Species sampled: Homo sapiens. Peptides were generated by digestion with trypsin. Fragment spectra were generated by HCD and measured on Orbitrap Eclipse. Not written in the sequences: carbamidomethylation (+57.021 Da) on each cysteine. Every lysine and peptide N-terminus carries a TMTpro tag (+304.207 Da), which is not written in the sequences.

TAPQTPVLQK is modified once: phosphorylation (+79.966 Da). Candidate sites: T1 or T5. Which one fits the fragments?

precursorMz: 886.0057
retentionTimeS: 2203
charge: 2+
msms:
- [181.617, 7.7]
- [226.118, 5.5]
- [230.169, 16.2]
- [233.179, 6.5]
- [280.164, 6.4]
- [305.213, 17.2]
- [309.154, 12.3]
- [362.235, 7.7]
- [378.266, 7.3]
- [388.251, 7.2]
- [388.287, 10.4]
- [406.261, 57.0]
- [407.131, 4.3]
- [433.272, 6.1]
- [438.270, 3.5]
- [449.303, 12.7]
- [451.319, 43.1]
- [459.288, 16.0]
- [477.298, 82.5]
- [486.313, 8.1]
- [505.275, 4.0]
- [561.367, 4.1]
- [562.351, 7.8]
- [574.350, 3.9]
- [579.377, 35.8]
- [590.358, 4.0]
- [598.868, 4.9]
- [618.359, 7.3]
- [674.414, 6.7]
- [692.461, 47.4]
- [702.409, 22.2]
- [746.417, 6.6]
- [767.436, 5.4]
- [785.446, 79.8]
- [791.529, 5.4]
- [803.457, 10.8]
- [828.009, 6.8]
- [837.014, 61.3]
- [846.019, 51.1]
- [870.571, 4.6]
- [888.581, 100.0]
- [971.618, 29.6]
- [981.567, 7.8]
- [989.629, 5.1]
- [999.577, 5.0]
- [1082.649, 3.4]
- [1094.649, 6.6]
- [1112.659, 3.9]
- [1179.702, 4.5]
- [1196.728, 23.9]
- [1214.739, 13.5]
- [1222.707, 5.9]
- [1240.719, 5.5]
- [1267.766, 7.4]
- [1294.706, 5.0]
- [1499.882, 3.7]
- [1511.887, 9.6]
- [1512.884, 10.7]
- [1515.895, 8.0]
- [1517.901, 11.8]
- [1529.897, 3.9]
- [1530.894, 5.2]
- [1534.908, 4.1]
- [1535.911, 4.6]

Placement on T5 fits b1 at 406.261, b2 at 477.298 and b4 at 702.409; placement on T1 does not. The modification resides on T5; written in full, TAPQT(ph)PVLQK.

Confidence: 99%
Peak assignments: 451.32 -> y1 +K | 579.38 -> y2 +Q | 692.46 -> y3 +L | 791.53 -> y4 +V | 888.58 -> y5 +P | 1294.71 -> y8 +PQT(ph) | 406.26 -> b1 +T | 477.30 -> b2 +A | 574.35 -> b3 +P | 702.41 -> b4 +Q | 561.37 -> y2-H2O | 562.35 -> y2-NH3 | 971.62 -> y6-H3PO4 | 486.31 -> y6-H3PO4++ | 1196.73 -> y8-H3PO4 | 598.87 -> y8-H3PO4++ | 1267.77 -> y9-H3PO4 | 459.29 -> b2-H2O | 785.45 -> b5-H3PO4 | 981.57 -> b7-H3PO4 | 1094.65 -> b8-H3PO4 | 1222.71 -> b9-H3PO4 | 378.27 -> a1 | 449.30 -> a2 | 674.41 -> a4 | 837.01 -> p-H3PO4++ | 226.12 -> int. PQ | 407.13 -> int. PQT(ph) | 438.27 -> int. PVLQ | 305.21 -> cleaved tag